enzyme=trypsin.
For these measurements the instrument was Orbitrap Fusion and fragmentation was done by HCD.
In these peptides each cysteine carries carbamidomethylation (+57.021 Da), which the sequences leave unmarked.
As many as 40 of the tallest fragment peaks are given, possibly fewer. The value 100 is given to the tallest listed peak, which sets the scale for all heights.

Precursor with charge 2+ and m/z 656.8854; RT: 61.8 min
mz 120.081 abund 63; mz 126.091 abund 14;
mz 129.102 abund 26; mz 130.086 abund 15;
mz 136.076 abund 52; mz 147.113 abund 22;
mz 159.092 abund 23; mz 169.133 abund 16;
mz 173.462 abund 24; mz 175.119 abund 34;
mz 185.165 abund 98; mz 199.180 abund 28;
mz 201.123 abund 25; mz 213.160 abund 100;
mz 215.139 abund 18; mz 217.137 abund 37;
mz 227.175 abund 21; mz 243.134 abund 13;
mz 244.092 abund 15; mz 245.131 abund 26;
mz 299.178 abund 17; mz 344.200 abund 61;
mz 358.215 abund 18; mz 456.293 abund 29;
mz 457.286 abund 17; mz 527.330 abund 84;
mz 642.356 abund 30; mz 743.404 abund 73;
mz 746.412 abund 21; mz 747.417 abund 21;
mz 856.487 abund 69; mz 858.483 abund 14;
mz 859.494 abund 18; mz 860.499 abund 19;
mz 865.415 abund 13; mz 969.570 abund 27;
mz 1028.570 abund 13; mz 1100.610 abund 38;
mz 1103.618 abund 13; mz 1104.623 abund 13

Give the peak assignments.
{"y1": 175.12, "a2": 185.17, "int(LL-CO)": 199.18, "b2": 213.16, "int(LT)": 215.14, "int(ML-CO)": 217.14, "int(LL)": 227.18, "int(ML)": 245.13, "b3": 344.20, "int(MLL)": 358.22, "y4": 456.29, "b4": 457.29, "y5": 527.33, "y6": 642.36, "y7": 743.40, "y8": 856.49, "y9": 969.57, "y10": 1100.61}

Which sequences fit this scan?
LVMLLTDAPAIR (0.99)